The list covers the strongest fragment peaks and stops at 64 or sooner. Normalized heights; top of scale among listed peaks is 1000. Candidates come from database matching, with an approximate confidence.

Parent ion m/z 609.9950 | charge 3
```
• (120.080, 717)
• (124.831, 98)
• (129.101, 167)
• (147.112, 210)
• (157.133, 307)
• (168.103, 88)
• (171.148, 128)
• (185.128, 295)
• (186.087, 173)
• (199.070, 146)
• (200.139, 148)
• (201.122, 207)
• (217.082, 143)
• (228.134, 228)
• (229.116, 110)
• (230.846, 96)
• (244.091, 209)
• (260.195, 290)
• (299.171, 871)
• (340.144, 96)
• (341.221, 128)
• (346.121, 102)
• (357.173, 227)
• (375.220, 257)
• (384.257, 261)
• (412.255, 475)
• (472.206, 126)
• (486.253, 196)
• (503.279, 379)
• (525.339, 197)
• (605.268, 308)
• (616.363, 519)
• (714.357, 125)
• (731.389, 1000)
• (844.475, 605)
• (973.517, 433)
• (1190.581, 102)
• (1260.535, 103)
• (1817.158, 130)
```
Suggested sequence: IANILNSEELDIQDLK
Confidence: 99%
Modifications: none | Elemental formula: C79H134N20O29 | Calculated mass: 1826.9626 Da | Precursor mass error: +0.3 ppm | Intensity explained: 81% | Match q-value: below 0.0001 | Species: Homo sapiens | Precursor neutral mass: 1826.963 Da | Peptide ends: one end was not made by the enzyme
Ions assigned: y1-H2O (129.101), y1 (147.112), a2 (157.133), b2 (185.128), internal AN (186.087), internal SE-H2O (199.070), internal NI-CO (200.139), internal LD-CO (201.122), internal SE (217.082), internal NI (228.134), internal LD (229.116), internal QD (244.091), y2 (260.195), b3 (299.171), internal SEE (346.121), internal DIQ (357.173), y3 (375.220), a4 (384.257), b4 (412.255), internal DIQD (472.206), y4-NH3 (486.253), y4 (503.279), b5 (525.339), y5 (616.363), y6-NH3 (714.357), y6 (731.389), y7 (844.475), y8 (973.517)

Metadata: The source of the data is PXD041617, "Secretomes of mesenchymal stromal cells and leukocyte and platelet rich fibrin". The sample is from Homo sapiens. Conditions of this sample: material: L-PRF conditioned medium; extract: conditioned medium, 3 kDa ultrafiltration. The protease used was trypsin. The mass spectrometer used was LTQ Orbitrap Elite, with HCD as the fragmentation method.